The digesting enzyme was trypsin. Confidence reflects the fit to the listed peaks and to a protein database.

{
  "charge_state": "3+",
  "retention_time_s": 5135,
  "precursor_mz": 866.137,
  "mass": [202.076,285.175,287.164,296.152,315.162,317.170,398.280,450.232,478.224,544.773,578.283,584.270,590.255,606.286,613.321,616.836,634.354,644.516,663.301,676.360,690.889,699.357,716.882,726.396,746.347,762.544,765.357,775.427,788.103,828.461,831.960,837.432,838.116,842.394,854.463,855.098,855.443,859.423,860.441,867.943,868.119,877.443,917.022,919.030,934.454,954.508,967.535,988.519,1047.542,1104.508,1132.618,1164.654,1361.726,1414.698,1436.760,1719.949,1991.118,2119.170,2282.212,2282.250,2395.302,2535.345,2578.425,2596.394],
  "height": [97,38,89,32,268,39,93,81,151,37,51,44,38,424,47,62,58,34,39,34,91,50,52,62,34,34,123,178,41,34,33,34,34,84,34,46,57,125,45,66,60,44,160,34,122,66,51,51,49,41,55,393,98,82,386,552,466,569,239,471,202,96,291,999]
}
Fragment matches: 613.321: y5, 726.396: y6, 855.443: y7, 954.508: y8, 1164.654: y10, 1436.760: y13, 775.427: y14++, 831.960: y15++, 1719.949: y16, 917.022: y17++, 967.535: y18++, 1991.118: y19, 2119.170: y20, 2282.250: y21, 2395.302: y22, 315.162: b3, 478.224: b4, 606.286: b5, 663.301: b6, 877.443: b8, 934.454: b9, 1047.542: b10, 837.432: y7-H2O, 1361.726: y12-H2O, 1132.618: y21-H2O++, 746.347: b7-H2O, 859.423: b8-H2O, 1414.698: b14-H2O, 287.164: a3, 450.232: a4, 860.441: precursor-NH3+++
First choice: SNIYQGTLGLIGNTPLVELTHVEK, probability 99%
Formula: C116H190N30O37
Backbone bonds with an ion: 15 of 23
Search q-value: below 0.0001
Precursor neutral mass: 2595.389 Da
Order taken from the database: S1-N2, G12-T14, P15-L16, T20-K24